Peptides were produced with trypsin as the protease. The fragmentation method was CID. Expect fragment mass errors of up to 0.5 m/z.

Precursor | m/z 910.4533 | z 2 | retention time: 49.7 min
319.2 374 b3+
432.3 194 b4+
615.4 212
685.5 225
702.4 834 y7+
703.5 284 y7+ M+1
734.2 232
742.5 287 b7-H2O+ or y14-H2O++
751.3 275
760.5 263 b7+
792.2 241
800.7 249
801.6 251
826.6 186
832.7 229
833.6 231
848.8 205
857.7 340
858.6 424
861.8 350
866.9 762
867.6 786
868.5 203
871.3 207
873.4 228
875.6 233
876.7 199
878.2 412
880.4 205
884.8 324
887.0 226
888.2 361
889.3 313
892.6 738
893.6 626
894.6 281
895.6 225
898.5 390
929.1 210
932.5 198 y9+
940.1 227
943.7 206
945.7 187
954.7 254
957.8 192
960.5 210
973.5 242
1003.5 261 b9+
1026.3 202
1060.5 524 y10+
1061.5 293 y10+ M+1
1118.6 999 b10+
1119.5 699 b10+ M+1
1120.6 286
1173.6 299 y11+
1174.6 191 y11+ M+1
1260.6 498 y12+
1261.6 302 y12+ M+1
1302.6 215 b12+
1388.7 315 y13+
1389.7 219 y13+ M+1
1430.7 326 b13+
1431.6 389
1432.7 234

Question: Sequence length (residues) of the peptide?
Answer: It has 17 residues.

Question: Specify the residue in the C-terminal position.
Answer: Residue: valine (V).

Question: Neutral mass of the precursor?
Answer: 1818.892 Da, calculated as (m/z − 1.00728) × 2.

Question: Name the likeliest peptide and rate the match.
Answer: NGFIQSLKDDPSQSANV - very likely, 90%